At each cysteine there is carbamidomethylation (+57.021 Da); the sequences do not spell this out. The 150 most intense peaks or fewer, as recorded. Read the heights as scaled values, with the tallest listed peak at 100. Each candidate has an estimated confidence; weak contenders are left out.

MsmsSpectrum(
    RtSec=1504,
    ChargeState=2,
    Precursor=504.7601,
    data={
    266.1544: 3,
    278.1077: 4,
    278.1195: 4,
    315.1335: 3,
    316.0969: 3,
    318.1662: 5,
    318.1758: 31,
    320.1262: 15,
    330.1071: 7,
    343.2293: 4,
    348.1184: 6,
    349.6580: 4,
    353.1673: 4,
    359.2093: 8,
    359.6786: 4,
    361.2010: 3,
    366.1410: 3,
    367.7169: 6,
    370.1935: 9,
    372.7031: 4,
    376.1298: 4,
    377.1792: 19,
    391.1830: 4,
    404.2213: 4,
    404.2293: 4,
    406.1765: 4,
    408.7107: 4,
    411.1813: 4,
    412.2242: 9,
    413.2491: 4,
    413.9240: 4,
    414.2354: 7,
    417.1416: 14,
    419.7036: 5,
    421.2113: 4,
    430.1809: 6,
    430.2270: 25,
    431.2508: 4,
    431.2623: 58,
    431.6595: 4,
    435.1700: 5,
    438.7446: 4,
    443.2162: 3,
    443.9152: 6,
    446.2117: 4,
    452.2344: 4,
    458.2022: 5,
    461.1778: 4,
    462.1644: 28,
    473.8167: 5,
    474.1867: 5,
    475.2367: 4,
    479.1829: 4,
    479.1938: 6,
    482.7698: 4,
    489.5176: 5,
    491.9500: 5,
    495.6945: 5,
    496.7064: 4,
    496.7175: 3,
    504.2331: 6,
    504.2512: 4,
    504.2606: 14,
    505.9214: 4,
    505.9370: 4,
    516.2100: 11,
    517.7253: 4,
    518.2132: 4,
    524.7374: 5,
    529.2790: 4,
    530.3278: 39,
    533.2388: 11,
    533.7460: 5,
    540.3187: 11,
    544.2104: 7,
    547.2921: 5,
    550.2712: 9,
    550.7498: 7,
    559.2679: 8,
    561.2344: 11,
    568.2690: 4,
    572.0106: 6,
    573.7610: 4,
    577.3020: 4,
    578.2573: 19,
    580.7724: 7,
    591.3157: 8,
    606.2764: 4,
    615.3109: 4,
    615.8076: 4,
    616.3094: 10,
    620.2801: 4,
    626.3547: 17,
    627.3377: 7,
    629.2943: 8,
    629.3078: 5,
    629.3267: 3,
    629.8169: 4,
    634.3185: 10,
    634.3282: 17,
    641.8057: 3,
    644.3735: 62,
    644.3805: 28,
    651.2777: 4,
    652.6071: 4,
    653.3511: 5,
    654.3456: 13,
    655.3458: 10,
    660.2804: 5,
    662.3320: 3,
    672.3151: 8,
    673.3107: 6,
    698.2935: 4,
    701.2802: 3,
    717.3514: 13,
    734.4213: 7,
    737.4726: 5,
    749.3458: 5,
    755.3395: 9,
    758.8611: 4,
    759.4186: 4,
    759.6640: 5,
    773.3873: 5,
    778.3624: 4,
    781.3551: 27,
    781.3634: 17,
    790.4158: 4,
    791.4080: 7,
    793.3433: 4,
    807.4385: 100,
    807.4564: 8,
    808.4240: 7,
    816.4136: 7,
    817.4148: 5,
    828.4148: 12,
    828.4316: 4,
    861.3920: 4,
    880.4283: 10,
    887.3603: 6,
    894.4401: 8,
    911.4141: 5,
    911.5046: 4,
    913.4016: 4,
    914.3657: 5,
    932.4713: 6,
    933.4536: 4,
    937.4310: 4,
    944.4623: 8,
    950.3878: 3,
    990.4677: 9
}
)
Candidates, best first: {"SNYNVLGNK": "almost certain, 99%"}
Modified residues: none | Chemical formula: C43H69N13O15 | Error: +2.0 ppm | Backbone bonds with an ion: 5 of 8 | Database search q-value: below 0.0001 | Protein match: PorT family protein (D1632_11100, A0A3M7LDX3) | Precursor neutral mass: 1007.506 Da | Order not fixed by the main ion series: S1-N2, G7-K9
Interpreted peaks: 318.1758 y3, 348.1184 b3-NH3, 404.2293 y7++, 413.2491 y4-H2O, 414.2354 y4-NH3, 431.2623 y4, 461.1778 b4-H2O, 462.1644 b4-NH3, 479.1938 b4, 530.3278 y5, 561.2344 b5-NH3, 578.2573 b5, 627.3377 y6-NH3, 644.3735 y6, 790.4158 y7-NH3, 807.4385 y7

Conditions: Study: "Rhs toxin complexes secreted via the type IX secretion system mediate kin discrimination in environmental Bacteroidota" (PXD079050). The material is from Chryseobacterium nematophagum. Experimental condition: material: culture supernatant (secreted proteins); time: overnight culture; extract: TCA precipitation. Proteins were digested with trypsin. Acquired on timsTOF HT.